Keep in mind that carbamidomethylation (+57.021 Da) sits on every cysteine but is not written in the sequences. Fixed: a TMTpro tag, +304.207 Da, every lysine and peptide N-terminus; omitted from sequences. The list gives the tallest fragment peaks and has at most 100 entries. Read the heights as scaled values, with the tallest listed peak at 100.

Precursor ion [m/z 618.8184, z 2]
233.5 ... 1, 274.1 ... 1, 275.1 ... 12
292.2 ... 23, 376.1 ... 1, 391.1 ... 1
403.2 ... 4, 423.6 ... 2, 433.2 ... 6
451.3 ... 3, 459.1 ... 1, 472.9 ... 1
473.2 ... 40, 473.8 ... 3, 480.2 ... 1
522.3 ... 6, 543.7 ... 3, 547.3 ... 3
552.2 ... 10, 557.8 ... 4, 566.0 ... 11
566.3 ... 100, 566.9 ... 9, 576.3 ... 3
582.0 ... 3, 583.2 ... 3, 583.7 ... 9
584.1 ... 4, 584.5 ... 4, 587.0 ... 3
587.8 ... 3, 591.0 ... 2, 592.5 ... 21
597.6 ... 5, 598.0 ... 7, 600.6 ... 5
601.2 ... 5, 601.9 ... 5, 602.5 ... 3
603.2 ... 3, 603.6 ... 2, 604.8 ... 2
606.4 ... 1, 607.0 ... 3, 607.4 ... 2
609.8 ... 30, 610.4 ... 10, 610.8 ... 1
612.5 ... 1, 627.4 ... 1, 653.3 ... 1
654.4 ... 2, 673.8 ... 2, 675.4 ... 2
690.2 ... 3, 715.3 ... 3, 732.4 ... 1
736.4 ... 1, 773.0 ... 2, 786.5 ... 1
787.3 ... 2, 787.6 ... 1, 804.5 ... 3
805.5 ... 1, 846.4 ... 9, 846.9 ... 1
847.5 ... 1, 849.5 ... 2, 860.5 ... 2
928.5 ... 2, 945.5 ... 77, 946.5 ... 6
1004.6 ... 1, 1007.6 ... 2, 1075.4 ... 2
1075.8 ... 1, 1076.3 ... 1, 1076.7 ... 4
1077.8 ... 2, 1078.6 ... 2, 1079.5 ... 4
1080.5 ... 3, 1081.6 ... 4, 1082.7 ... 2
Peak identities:
292.2	y2 +WS
690.2	y6
804.5	y7 +N
433.2	b2 +GA
547.3	b3 +N
846.4	b6 +QGN
945.5	b7 +V
275.1	y2-NH3
787.3	y7-NH3
715.3	b5-NH3
928.5	b7-NH3
609.8	prec-H2O^2+
805.5	y7 iso1
946.5	b7 iso1
Top hit: GANQGNVWS (99%)
Modifications: only the fixed ones; Monoisotopic mass: 1235.6219 Da; Share of listed intensity explained: 33%; Protein: DUF124 domain-containing protein (KY5_5318, A0A291QFP7); Protein positions: 243-251; Precursor neutral mass: 1235.622 Da; Residues whose order the peaks leave open: G1-A2, Q4-N6, W8-S9

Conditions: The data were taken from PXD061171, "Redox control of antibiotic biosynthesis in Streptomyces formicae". In terms of species, the sample is from Streptomyces formicae. The sample: material: whole-cell biomass; medium: SFM agar; time: 5 days growth. Peptides were generated by digestion with trypsin. Fragmentation by CID; spectra measured on Orbitrap Eclipse. Fragment tolerance: 0.5 m/z.